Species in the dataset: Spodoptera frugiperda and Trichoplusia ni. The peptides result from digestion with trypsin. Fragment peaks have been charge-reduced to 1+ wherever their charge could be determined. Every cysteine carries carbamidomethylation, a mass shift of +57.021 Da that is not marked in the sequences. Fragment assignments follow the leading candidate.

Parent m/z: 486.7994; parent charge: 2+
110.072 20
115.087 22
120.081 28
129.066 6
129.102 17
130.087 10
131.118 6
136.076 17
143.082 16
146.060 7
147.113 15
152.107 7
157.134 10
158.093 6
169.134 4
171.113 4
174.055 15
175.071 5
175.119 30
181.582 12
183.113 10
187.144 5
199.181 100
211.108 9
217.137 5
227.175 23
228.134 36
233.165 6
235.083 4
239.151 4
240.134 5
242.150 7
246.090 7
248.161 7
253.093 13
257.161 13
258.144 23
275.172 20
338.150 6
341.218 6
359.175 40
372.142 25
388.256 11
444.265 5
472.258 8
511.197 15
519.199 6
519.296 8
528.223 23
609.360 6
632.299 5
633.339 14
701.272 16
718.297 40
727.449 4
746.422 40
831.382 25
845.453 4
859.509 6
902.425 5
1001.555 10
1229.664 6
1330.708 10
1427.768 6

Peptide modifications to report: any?
The answer is no.

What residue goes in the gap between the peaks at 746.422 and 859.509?
For a gap of 113.087, the match is leucine or isoleucine (L/I), with residue mass 113.084.

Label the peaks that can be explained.
| m/z | ion |
|---|---|
| 147.113 | y1 +K |
| 275.172 | y2 +Q |
| 388.256 | y3 +I |
| 519.296 | y4 +M |
| 633.339 | y5 +N |
| 746.422 | y6 +L |
| 859.509 | y7 +I |
| 227.175 | b2 +LI |
| 129.102 | y1-H2O |
| 130.087 | y1-NH3 |
| 257.161 | y2-H2O |
| 258.144 | y2-NH3 |
| 199.181 | a2 |
| 341.218 | int ILN |
| 359.175 | int LNM |
| 472.258 | int ILNM |

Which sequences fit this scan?
LILNMIQK, probability 99%